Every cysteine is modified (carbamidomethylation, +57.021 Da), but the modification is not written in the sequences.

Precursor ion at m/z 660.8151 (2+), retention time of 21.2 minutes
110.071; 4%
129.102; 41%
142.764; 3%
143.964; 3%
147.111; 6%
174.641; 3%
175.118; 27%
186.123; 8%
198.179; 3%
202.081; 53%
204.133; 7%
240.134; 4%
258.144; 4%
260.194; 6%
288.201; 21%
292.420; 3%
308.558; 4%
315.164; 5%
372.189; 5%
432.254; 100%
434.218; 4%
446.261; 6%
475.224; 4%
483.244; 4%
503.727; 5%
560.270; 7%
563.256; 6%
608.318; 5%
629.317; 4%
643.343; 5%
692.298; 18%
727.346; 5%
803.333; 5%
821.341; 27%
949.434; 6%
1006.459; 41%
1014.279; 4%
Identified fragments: y1 +R = 175.118, y3 +MQ = 434.218, y4 +E = 563.256, y5 +E = 692.298, y6 +E = 821.341, y7 +K = 949.434, y7^2 = 475.224, y8 +G = 1006.459, y8^2 = 503.727, y9^2 +L = 560.270, b2 +SN = 202.081, b3 +L = 315.164, b4 +G = 372.189, b6 +KE = 629.317, y6-H2O = 803.333, b5-NH3 = 483.244, GK internal = 186.123, KE-H2O internal = 240.134, KE internal = 258.144
Candidate: SNLGKEEEMQR
Conf.: very high, 99%
PTMs: none
Molecular formula: C52H89N17O21S
Precursor error: +1.3 ppm
Protein match: SLK (MEDL_49682, A0A8S3U181)
Residues: 1057-1067
Taxon: Mytilus edulis
Observed mass: 1319.616 Da

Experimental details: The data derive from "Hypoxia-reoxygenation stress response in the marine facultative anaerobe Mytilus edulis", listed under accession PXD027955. Sample source (organism): Mytilus edulis. Sample conditions: material: digestive gland mitochondria; extract: phosphoprotein enrichment; treatment: normoxic control. The proteins had been digested by trypsin. Acquired on Q Exactive.